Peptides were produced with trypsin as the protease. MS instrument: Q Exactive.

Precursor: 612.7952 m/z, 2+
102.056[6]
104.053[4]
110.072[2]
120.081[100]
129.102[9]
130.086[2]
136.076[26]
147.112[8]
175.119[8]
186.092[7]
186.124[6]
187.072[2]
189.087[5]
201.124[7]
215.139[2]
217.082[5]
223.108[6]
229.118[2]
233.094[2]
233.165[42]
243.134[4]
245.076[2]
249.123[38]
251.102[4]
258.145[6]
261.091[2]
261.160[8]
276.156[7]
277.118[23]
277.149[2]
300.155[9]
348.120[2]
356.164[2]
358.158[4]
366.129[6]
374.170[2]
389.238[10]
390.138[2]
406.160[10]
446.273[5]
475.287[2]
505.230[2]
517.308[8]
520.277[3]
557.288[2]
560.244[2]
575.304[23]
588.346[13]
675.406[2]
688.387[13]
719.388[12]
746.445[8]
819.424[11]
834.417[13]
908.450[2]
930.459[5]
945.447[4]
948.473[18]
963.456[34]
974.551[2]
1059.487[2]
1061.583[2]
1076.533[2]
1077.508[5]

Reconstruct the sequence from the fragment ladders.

Precursor (2+) at m/z 612.7952: neutral mass 1223.576 Da.

For the y series, read from the C-terminus and start from water plus a proton (19.018):
y1 147.112: +128.094 = K
y2 276.156: +129.044 = E
y3 389.238: +113.082 = L/I
y? 575.304: +186.066 = a gap consistent with W, or A + D, or E + G
y? 688.387: +113.083 = L/I
y? 819.424: +131.037 = M
y? 948.473: +129.049 = E
y? 1077.508: +129.035 = E
Delta mass, final y ion to intact peptide (MH+): 147.08 = F

The b ladder begins at 1.007 (a proton) and is read from the N-terminus:
b2 277.118: +276.111 = a gap consistent with E + F
b3 406.160: +129.042 = E

Combined: FEEML[186.066]LEK. These steps give only the mass of each gap. L stands for leucine or isoleucine, which have the same mass.

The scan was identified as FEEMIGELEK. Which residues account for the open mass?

The gap of 186.066 is GE, calculated 186.064.
Calculated mass 1223.574 Da; observed 1223.576 Da.

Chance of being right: 0.99
Explained peaks: 102.056: immonium E, 104.053: immonium M, 120.081: immonium F, 129.102: y1-H2O, 130.086: y1-NH3, 147.112: y1, 187.072: int GE, 215.139: int EL-CO, 233.094: int EM-CO, 243.134: int EL, 249.123: a2, 258.145: y2-H2O, 261.091: int EM, 276.156: y2, 277.118: b2, 300.155: int IGE, 389.238: y3, 406.160: b3, 557.288: y5-H2O, 575.304: y5, 688.387: y6, 819.424: y7, 930.459: y8-H2O, 948.473: y8, 1059.487: y9-H2O, 1077.508: y9